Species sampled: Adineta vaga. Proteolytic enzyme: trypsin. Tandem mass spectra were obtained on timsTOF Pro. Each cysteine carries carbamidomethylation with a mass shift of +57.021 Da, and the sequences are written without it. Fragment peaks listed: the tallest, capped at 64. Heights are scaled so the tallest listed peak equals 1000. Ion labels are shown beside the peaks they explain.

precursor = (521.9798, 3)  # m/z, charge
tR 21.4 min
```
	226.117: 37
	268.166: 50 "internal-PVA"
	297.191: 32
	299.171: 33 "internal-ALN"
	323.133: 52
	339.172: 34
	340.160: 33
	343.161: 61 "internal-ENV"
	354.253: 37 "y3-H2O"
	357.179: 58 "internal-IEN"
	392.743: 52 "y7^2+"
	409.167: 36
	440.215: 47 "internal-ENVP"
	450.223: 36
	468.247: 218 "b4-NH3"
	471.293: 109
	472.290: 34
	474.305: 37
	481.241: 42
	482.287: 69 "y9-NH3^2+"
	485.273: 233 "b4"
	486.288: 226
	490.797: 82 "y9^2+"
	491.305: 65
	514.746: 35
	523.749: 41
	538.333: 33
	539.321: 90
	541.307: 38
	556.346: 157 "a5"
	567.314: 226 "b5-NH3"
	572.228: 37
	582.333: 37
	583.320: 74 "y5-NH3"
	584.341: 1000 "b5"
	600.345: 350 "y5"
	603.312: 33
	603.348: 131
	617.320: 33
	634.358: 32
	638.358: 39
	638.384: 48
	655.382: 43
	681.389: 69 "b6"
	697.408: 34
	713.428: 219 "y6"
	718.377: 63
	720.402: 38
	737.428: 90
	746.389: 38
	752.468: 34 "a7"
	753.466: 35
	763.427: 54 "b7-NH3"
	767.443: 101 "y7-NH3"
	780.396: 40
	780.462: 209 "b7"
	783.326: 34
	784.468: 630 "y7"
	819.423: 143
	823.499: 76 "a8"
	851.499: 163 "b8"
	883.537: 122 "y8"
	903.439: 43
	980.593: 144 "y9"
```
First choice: KIENVPVALNNKPK (fairly high)
Mass error: +2.0 ppm
Share of listed intensity explained: 70%
Cleavages seen: 6 of 13
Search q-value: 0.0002
Precursor neutral mass: 1562.918 Da